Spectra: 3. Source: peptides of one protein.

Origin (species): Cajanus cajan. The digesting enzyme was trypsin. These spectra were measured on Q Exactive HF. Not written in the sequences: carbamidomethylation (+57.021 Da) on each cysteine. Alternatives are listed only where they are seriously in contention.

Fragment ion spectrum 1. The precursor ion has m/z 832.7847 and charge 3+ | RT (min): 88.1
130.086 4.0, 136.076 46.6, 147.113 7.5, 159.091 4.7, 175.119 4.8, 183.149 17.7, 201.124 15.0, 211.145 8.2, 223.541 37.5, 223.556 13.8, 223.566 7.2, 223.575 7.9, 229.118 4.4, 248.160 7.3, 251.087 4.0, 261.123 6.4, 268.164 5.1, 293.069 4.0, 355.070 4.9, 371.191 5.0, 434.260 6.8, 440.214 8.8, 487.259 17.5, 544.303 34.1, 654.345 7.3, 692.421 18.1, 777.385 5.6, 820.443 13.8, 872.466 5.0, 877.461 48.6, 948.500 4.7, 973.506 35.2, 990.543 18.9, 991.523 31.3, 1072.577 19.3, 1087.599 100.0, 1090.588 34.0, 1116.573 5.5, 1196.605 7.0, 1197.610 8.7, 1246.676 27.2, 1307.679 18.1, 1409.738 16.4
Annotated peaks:
- 130.09: y1-NH3
- 136.08: Y immonium
- 147.11: y1
- 183.15: a2
- 201.12: int. VT
- 211.15: b2
- 248.16: y2
- 261.12: int. YP
- 268.16: int. PLG
- 434.26: y4
- 440.21: int. PLGGD
- 487.26: b9-H2O²⁺
- 544.30: y11²⁺
- 654.35: y13²⁺
- 820.44: y8
- 872.47: b8-H2O
- 877.46: y9
- 973.51: b9-H2O
- 990.54: y10
- 991.52: b9
- 1072.58: b10-H2O
- 1087.60: y11
- 1090.59: b10
- 1116.57: b22-NH3²⁺
- 1246.68: b12
- 1307.68: y13
- 1409.74: b13
Best match: LPHLQDSVTVVGYPLGGDTISVTK (near certain)

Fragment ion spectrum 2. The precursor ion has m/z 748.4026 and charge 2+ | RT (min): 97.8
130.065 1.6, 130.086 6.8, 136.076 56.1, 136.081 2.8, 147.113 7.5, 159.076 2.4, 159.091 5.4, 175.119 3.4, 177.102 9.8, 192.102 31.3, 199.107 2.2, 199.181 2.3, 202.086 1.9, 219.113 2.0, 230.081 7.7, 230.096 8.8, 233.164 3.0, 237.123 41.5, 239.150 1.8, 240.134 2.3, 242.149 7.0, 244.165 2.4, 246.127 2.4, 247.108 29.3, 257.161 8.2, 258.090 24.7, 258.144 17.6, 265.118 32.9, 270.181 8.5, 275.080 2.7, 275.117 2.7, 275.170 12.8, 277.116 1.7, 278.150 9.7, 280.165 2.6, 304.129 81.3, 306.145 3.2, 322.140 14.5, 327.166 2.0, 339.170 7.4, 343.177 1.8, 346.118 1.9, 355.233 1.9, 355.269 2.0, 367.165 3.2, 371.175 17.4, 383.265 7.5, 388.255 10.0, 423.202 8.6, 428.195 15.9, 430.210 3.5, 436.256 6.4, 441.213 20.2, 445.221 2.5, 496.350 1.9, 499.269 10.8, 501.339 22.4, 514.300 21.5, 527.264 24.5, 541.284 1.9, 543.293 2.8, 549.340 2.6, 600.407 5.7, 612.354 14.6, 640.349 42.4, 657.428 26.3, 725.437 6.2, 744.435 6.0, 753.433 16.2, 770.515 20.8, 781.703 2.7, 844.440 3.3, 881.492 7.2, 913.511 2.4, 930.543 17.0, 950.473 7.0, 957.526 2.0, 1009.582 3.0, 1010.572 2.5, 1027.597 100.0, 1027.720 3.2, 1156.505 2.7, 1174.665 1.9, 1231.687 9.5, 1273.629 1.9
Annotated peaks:
- 130.09: y1-NH3
- 136.08: Y immonium
- 147.11: y1
- 159.08: int. TG
- 230.10: int. PC-CO
- 237.12: a2
- 242.15: int. IQ
- 247.11: b2-H2O
- 257.16: y2-H2O
- 258.09: int. PC
- 258.14: y2-NH3
- 265.12: b2
- 270.18: int. LGV
- 275.17: y2
- 304.13: b3-H2O
- 306.15: int. TGF
- 322.14: b3
- 355.23: int. LIQ
- 371.18: int. PCL
- 383.27: int. LGVL
- 388.26: y3
- 428.20: int. PCLG
- 430.21: int. CLGV
- 501.34: y4
- 514.30: y9²⁺
- 527.26: int. PCLGV
- 600.41: y5
- 640.35: int. PCLGVL
- 657.43: y6
- 770.52: y7
- 913.51: y8-NH3
- 930.54: y8
- 1010.57: y9-NH3
- 1027.60: y9
- 1174.67: y10
- 1231.69: y11
Best match: YTGFPCLGVLIQK (near certain)

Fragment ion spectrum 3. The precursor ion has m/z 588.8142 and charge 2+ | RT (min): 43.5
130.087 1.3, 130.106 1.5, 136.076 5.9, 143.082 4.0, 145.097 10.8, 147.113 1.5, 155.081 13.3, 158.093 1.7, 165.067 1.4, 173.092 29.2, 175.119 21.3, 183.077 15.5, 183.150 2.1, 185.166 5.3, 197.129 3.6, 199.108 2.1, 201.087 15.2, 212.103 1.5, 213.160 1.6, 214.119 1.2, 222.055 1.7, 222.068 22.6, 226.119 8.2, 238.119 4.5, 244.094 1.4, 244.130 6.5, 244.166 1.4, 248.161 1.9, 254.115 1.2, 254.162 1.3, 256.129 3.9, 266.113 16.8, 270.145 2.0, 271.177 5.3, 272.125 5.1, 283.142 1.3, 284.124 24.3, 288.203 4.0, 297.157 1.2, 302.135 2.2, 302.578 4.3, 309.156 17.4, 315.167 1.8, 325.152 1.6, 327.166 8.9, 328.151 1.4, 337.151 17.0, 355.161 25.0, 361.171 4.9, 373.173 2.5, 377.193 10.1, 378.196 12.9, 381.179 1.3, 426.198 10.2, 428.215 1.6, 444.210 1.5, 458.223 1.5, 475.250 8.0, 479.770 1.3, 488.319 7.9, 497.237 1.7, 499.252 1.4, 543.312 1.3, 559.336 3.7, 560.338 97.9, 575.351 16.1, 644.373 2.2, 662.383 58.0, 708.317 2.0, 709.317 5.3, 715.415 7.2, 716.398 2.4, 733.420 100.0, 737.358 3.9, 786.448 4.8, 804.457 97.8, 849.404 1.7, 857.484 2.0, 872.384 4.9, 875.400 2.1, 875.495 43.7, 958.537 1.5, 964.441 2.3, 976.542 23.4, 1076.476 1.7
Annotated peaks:
- 143.08: int. AA
- 158.09: y1-NH3
- 173.09: a2
- 175.12: y1
- 183.08: b2-H2O
- 201.09: b2
- 214.12: int. AAA
- 226.12: int. ATA-H2O
- 244.13: int. ATA
- 271.18: y2-NH3
- 284.12: b3-H2O
- 288.20: y2
- 302.14: b3
- 315.17: int. ATAA
- 355.16: b4-H2O
- 373.17: b4
- 426.20: b5-H2O
- 444.21: b5
- 479.77: y10-H2O²⁺
- 488.32: y4
- 497.24: b6-H2O
- 575.35: y5
- 644.37: y6-H2O
- 662.38: y6
- 715.42: y7-H2O
- 716.40: y7-NH3
- 733.42: y7
- 786.45: y8-H2O
- 804.46: y8
- 857.48: y9-H2O
- 875.50: y9
- 958.54: y10-H2O
- 976.54: y10
Best match: EATAAASSSILR (near certain)

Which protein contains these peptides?
Protease Do-like 2, chloroplastic (KK1_010768, A0A151TWT3).

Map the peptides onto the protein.
LPHLQDSVTVVGYPLGGDTISVTK (210-233), YTGFPCLGVLIQK (314-326), EATAAASSSILR (528-539).

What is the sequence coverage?
Sequence coverage: 49/587 residues, 8%.